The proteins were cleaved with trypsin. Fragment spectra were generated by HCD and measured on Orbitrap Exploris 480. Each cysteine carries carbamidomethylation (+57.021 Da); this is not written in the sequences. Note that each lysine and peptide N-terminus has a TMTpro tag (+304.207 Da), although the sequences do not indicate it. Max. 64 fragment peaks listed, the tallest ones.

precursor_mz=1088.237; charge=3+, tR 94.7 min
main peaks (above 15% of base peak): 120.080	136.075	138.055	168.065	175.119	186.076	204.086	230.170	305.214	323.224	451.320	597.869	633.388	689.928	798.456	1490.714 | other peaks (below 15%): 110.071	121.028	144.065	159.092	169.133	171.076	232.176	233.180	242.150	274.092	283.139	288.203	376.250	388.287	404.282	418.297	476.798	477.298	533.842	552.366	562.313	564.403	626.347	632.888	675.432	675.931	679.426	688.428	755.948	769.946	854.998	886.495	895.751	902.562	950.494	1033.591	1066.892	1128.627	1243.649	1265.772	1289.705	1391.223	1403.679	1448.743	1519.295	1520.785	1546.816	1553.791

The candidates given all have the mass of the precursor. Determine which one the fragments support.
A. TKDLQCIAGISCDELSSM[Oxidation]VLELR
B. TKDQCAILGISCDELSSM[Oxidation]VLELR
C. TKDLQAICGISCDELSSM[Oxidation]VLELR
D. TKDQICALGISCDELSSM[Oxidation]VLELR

Best fit: C
The number of matched b and y ions is 9 for A, 7 for B, 12 for C and 8 for D.

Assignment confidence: 0.99
Peaks accounted for: y(1) = 175.12; y(2) = 288.20; y(8) = 950.49; b(3)++ = 477.30; b(4)++ = 533.84; b(5)++ = 597.87; b(6) = 1265.77; b(6)++ = 633.39; b(7)++ = 689.93; b(8)++ = 769.95; b(9)++ = 798.46; b(10)++ = 855.00; y(8)-CH4SO = 886.50; y(10)-CH4SO = 1128.63; y(11)-CH4SO = 1243.65; y(12)-CH4SO = 1403.68; y(13)-CH4SO = 1490.71; cleaved tag = 305.21